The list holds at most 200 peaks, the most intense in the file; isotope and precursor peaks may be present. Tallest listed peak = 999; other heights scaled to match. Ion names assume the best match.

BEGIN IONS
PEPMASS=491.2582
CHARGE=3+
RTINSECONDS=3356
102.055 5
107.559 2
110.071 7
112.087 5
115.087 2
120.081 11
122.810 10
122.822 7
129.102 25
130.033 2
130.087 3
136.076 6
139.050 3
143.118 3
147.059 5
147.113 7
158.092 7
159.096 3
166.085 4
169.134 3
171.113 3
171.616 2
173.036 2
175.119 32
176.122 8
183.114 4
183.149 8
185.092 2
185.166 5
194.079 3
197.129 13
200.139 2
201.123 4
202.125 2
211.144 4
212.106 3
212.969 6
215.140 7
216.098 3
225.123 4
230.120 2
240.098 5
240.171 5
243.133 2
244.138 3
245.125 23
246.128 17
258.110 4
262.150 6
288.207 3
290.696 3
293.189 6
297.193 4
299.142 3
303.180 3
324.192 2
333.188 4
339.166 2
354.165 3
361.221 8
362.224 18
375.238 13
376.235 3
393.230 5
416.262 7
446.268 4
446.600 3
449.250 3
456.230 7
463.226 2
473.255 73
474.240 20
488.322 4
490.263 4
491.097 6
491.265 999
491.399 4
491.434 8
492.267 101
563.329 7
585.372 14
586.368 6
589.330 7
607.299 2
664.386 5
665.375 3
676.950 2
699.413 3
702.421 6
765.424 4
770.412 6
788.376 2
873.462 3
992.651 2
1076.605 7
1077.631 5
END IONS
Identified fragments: 175.119 = y1, 262.150 = y2, 375.238 = y3, 488.322 = y4, 585.372 = y5, 293.189 = y5++, 699.413 = y6, 873.462 = y7, 243.133 = b2, 158.092 = y1-NH3, 244.138 = y2-H2O, 245.125 = y2-NH3, 225.123 = b2-H2O, 354.165 = b3-H2O, 102.055 = a1, 215.140 = a2, 112.087 = Imm-R-NH3, 176.122 = y1 isotope
Candidates:
1. ELEQVC(+71.04)NPIISR [very strong, 99%]
Intensity explained: 9%
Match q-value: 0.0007
Observed mass: 1470.753 Da
Order taken from the database: E1-L2, E3-V5

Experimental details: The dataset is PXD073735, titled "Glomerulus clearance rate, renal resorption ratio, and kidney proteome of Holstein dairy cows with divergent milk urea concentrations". This one is from Bos taurus. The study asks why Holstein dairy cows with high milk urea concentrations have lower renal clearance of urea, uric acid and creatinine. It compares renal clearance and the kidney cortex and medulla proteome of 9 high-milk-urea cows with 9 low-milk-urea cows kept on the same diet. Sample details: strain: German Holstein; material: kidney cortex and medulla; medium: total mixed ration, 15% crude protein. Enzymatic digestion was performed using trypsin. Mass spectrometer: Q Exactive HF.